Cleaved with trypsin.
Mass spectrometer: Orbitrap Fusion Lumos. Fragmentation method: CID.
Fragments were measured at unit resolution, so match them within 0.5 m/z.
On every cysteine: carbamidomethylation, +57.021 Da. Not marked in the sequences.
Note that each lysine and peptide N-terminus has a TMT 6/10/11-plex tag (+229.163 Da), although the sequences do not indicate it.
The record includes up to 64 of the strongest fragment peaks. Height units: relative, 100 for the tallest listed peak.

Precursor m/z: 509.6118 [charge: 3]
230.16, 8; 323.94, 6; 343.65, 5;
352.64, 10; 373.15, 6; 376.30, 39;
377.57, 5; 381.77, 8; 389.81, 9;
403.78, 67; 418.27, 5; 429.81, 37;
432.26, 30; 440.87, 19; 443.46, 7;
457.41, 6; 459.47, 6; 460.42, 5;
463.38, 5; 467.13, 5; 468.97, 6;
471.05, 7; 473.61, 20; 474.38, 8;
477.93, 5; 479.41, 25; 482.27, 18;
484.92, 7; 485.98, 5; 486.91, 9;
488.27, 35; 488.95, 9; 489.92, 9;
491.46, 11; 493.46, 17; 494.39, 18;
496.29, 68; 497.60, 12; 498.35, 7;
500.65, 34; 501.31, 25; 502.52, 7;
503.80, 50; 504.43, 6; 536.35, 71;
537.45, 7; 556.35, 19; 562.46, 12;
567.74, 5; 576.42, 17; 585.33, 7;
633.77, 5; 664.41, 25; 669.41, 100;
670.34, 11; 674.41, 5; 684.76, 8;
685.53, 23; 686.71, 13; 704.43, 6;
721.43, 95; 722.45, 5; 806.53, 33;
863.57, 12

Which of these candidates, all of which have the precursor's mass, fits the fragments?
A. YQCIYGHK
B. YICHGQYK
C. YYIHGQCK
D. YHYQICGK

C, YYIHGQCK. Series b and y, matched ions: 4 for A, 4 for B, 15 for C and 3 for D.

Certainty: 0.99
Identified fragments:
376.30	y1
403.78	b4^2
429.81	y5^2
432.26	b5^2
496.29	b6^2
503.80	p-H2O^3
536.35	y2
537.45	y2+i
556.35	b2
576.42	b7^2
664.41	y3
669.41	b3
670.34	b3+i
704.43	y4-NH3
721.43	y4
722.45	y4+i
806.53	b4
863.57	b5